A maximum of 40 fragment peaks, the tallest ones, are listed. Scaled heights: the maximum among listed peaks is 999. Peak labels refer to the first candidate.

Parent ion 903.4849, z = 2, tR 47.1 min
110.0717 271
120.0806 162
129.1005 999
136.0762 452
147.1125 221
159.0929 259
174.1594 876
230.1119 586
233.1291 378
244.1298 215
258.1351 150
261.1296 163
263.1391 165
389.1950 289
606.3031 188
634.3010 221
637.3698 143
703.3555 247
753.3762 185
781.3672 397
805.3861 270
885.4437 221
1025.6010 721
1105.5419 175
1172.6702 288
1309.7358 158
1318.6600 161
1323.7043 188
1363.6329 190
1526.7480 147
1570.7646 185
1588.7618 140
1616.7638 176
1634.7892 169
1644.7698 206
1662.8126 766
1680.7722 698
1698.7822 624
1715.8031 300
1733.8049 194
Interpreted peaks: [(147.1125, "y1 +K"), (1025.6010, "y9"), (1172.6702, "y10 +F"), (1309.7358, "y11 +H"), (263.1391, "b2 +YV"), (634.3010, "b5 +YAH"), (781.3672, "b6 +F"), (1105.5419, "b9 +PIN"), (1318.6600, "b11 +VN"), (606.3031, "a5"), (753.3762, "a6"), (637.3698, "internal PINVNV"), (110.0717, "imm(H)"), (120.0806, "imm(F)"), (136.0762, "imm(Y)")]
Possible identities:
* YVYAHFPINVNVIEK (95%)
PTMs: none
Explained intensity: 31%
Bond coverage: 7 of 14
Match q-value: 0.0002
Order not shown by the fragments: Y1-V2, Y3-A4, P7-N9, V10-N11, V12-E14

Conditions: The protein sample was treated with trypsin for digestion.